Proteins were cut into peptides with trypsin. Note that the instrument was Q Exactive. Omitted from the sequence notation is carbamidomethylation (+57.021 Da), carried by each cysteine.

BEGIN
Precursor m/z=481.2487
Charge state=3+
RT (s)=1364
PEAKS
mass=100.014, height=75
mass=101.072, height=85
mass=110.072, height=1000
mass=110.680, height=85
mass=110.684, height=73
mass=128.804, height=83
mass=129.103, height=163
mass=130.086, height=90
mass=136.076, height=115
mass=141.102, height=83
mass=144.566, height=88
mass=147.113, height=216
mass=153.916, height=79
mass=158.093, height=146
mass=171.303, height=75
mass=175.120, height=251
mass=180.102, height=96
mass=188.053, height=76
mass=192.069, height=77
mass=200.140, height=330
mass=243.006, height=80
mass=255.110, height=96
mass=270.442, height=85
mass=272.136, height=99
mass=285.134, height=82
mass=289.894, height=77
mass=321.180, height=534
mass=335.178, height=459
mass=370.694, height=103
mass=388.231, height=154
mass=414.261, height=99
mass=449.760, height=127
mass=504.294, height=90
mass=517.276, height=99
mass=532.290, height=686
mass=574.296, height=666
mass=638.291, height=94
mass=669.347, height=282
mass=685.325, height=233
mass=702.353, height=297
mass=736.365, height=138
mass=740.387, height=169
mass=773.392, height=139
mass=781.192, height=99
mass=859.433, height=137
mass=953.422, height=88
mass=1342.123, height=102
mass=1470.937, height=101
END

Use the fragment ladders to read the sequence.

Precursor record: m/z 481.2487 | charge 3+ | neutral mass 1440.724 Da.

y ladder (C-terminus first), start = water + proton (19.018):
y1 175.120: +156.102 = R
y(n) 388.231: +213.111 = possibly G + R, or N + V (order not shown)
y(n) 517.276: +129.045 = E
y(n) 574.296: +57.020 = G
y(n) 702.353: +128.057 = Q
y(n) 773.392: +71.039 = A
From the end of the y ladder to the whole peptide (MH+): 668.34 = residues not identified by this step

Reading from the N-terminal end, the b series starts at a proton (1.007):
b2 272.136: +271.129 = possibly D + R (order not shown)
b4 532.290: +260.154 = possibly F + L/I (order not shown)
b5 669.347: +137.057 = H
b6 740.387: +71.040 = A

Together the steps give {271.129}{260.154}HAQGE{213.111}R, with each open stretch written as its mass.

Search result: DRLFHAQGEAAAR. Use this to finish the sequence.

Gap 271.129 -> DR (271.128)
Gap 260.154 -> LF (260.152)
Gap 213.111 -> AAA (213.111)
Whole peptide: calculated 1440.722 Da, measured 1440.724.

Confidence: firm, 99%
Fragment ions: 101.072 -> immonium Q, 110.072 -> immonium H, 158.093 -> y1-17, 175.120 -> y1, 255.110 -> b2-17, 272.136 -> b2, 285.134 -> FH internal, 335.178 -> b5^2, 370.694 -> b6^2, 388.231 -> y4, 504.294 -> a4, 517.276 -> y5, 532.290 -> b4, 574.296 -> y6, 669.347 -> b5, 685.325 -> y7-17, 702.353 -> y7, 740.387 -> b6, 773.392 -> y8